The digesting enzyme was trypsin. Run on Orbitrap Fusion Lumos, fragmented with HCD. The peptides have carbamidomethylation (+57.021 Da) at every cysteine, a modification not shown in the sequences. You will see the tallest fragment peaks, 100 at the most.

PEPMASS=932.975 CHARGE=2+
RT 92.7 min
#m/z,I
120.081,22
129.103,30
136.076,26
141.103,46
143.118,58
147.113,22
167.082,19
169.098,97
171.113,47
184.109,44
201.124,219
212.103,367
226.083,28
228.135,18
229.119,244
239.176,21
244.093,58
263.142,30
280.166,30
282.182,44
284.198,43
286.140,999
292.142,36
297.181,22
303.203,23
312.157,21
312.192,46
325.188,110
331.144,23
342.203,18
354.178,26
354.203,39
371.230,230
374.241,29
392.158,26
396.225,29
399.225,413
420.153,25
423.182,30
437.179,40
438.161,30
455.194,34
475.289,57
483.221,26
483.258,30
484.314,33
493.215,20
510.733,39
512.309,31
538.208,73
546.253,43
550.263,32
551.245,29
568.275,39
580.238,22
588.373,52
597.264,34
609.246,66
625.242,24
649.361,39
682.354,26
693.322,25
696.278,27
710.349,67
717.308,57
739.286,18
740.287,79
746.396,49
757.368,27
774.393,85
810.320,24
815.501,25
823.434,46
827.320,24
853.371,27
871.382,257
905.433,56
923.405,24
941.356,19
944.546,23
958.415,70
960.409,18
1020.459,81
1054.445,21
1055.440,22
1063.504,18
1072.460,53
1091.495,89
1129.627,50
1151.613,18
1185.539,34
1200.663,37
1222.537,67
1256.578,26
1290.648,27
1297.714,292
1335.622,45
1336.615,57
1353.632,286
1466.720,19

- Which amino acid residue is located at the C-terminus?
  That is leucine or isoleucine (L/I).

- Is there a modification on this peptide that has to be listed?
  None to report.

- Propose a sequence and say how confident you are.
  DIGLIPAINSPGHMDAML
Conf.: very strong, 99%

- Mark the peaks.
  263.142: y2 | 717.308: y6 | 871.382: y8 | 958.415: y9 | 1072.460: y10 | 1185.539: y11 | 1256.578: y12 | 1353.632: y13 | 1466.720: y14 | 229.119: b2 | 286.140: b3 | 399.225: b4 | 512.309: b5 | 853.371: y8-18 | 1054.445: y10-18 | 1055.440: y10-17 | 1335.622: y13-18 | 1336.615: y13-17 | 201.124: a2 | 371.230: a4 | 484.314: a5 | 141.103: internal PA-28 | 143.118: internal IG-28 | 169.098: internal PA | 171.113: internal IG | 228.135: internal IN | 282.182: internal IPA | 284.198: internal IGL | 292.142: internal PGH | 396.225: internal PAIN | 423.182: internal PGHM | 483.258: internal PAINS | 538.208: internal PGHMD | 609.246: internal PGHMDA

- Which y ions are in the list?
  y2, y6, y8, y9, y10, y11, y12, y13 and y14.

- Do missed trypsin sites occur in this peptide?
  Missed cleavages: none.